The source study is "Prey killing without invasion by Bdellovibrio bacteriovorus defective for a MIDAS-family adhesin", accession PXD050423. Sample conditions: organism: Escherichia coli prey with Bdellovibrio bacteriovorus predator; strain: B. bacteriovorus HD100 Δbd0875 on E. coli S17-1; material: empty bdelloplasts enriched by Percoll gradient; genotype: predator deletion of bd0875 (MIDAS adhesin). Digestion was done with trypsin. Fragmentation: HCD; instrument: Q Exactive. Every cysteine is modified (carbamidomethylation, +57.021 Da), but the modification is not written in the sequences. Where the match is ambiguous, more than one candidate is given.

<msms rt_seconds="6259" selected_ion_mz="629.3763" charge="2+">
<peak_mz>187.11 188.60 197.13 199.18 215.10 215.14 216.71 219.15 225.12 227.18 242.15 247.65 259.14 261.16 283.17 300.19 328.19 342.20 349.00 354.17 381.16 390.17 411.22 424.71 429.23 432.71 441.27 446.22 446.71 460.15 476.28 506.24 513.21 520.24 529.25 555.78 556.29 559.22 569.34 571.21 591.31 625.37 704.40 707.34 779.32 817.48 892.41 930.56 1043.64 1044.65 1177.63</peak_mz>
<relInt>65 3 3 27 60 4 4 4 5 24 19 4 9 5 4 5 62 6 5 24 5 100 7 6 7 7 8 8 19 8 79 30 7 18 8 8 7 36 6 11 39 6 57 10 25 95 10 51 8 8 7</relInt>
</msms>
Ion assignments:
476.28,y4
591.31,y5 +D
704.40,y6 +L
817.48,y7 +L
930.56,y8 +I
1043.64,y9 +I
215.10,b2 +DV
328.19,b3 +I
441.27,b4 +I
259.14,y2-NH3
187.11,a2
300.19,a3
197.13,int(IT-H2O)
199.18,int(II-CO)
215.14,int(IT)
227.18,int(II)
342.20,int(LLD)
429.23,int(LLDS)
Candidate: DVIILLDSITR
Confidence: 99%
PTMs: none
Formula: C56H100N14O18
Calculated mass: 1256.7340 Da
Intensity explained: 58%
Cleavages seen: 6 of 10
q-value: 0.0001
Residues the ladder does not order: D1-V2, S8-R11